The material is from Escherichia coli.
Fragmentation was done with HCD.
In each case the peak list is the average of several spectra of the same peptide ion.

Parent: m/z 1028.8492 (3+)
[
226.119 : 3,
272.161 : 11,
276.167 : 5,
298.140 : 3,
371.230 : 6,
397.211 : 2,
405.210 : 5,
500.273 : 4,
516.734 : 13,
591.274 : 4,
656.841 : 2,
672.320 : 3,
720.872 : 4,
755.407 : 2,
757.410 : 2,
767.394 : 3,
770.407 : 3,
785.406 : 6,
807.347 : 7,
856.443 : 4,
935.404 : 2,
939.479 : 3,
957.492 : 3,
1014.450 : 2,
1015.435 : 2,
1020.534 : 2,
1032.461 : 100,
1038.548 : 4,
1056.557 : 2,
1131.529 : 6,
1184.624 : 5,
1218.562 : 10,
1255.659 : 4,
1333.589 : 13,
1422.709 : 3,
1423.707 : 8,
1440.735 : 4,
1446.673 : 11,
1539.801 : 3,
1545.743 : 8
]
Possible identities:
* SALVEN(deam)GIATVQAGAGVVLDSVPQSEADETR (0.99)
Modifications: deamidation on N6; Intensity explained: 92%; Backbone bonds with an ion: 22 of 30; Source protein: Anthranilate synthase component 1 (trpE, P00895); Position in protein: 470-500; Taxon: Escherichia coli; Order not fixed by the main ion series: S1-L3, N6-G7, G14-G16, S25-E26, A27-D28, T30-R31
Peak annotations: y2 = 276.167; y3 = 405.210; y5 = 591.274; y7 = 807.347; y8 = 935.404; y9 = 1032.461; y9^2+ = 516.734; y10 = 1131.529; y11 = 1218.562; y12 = 1333.589; y13 = 1446.673; y14 = 1545.743; b3 = 272.161; b4 = 371.230; b5 = 500.273; b7 = 672.320; b8 = 785.406; b9 = 856.443; b10 = 957.492; b11 = 1056.557; b12 = 1184.624; b13 = 1255.659; b16 = 1440.735; b17 = 1539.801; y9-18 = 1014.450; y9-17 = 1015.435; b8-18 = 767.394; b10-18 = 939.479; b11-18 = 1038.548; b16-17 = 1423.707; a8 = 757.410; internal-PQ = 226.119